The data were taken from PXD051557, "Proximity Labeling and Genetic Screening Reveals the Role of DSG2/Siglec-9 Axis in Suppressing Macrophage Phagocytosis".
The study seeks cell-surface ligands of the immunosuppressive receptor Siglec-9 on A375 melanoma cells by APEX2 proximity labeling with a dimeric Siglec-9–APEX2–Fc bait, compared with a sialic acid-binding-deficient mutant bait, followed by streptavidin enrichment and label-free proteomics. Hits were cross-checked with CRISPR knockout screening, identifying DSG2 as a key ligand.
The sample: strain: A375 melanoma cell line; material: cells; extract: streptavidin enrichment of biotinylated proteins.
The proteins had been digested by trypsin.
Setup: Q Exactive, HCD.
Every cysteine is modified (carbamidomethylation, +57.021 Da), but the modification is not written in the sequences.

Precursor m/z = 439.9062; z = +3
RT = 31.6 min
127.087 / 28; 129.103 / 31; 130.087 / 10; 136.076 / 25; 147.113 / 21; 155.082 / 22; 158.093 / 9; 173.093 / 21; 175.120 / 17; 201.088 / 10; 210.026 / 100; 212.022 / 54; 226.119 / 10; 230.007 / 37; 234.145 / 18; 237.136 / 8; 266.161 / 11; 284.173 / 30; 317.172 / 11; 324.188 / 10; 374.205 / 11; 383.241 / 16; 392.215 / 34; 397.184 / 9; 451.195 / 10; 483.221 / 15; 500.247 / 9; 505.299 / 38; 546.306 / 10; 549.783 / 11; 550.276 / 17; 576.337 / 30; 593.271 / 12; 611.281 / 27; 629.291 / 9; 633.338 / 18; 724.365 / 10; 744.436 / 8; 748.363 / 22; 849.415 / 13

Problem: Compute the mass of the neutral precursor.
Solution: With 1.00728 as the proton mass, (m/z − 1.00728) × 3 = 1316.697 Da.

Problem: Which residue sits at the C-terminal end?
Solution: K, lysine.

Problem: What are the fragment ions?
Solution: 147.113 = y1 +K, 234.145 = y2 +S, 392.215 = y4 +GT, 505.299 = y5 +L, 576.337 = y6 +A, 629.291 = b5, 129.103 = y1-H2O, 130.087 = y1-NH3, 374.205 = y4-H2O, 483.221 = b4-H2O, 611.281 = b5-H2O, 724.365 = b6-H2O, 500.247 = internal ENKQ

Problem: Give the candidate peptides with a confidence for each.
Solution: EENKQIALGTSK - 99%

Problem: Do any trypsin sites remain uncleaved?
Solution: 1; cleavage was missed after K4.